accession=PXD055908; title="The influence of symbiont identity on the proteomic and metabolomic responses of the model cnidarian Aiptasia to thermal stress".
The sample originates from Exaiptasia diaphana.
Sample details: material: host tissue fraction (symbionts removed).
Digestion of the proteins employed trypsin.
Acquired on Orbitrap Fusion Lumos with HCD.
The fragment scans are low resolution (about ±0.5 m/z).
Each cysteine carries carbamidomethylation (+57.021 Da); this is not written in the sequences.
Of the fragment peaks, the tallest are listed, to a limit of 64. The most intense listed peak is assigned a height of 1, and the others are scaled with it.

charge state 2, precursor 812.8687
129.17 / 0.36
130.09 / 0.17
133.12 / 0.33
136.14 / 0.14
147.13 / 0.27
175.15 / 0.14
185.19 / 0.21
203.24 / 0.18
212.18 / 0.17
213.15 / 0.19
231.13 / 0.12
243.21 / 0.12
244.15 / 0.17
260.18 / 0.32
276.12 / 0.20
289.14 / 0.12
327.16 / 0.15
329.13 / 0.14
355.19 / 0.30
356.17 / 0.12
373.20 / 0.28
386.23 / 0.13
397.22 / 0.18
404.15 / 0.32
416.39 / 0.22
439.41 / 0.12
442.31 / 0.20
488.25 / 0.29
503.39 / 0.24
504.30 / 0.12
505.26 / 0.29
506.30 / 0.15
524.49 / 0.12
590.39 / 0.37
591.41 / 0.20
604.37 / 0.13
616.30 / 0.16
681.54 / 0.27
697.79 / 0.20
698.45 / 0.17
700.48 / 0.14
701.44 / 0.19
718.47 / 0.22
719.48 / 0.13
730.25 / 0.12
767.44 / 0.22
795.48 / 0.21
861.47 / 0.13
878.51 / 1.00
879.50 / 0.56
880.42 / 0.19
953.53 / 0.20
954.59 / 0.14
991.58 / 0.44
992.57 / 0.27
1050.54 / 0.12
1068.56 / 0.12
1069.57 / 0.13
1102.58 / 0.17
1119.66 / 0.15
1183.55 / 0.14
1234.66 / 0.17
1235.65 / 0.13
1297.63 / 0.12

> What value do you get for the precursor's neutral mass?
1623.723 Da, where the mass equals 2 times (m/z − 1.00728).

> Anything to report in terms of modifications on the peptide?
The answer is no.

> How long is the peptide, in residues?
14 residues.

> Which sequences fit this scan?
ETCDQICQSSGVLK (firm, 99%)

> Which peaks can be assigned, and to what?
y1-H2O (129.17), y1 (147.13), a2 (203.24), b2-H2O (213.15), b2 (231.13), y2-NH3 (243.21), y2 (260.18), b3-H2O (373.20), y4 (416.39), b4-H2O (488.25), y5 (503.39), y6 (590.39), b5-H2O (616.30), y7-H2O (700.48), y7-NH3 (701.44), y7 (718.47), y7 M+1 (719.48), b6-NH3 (730.25), y8-NH3 (861.47), y8 (878.51), y8 M+1 (879.50), y9 (991.58), y9 M+1 (992.57), y10-NH3 (1102.58), y10 (1119.66), y11 (1234.66), y11 M+1 (1235.65)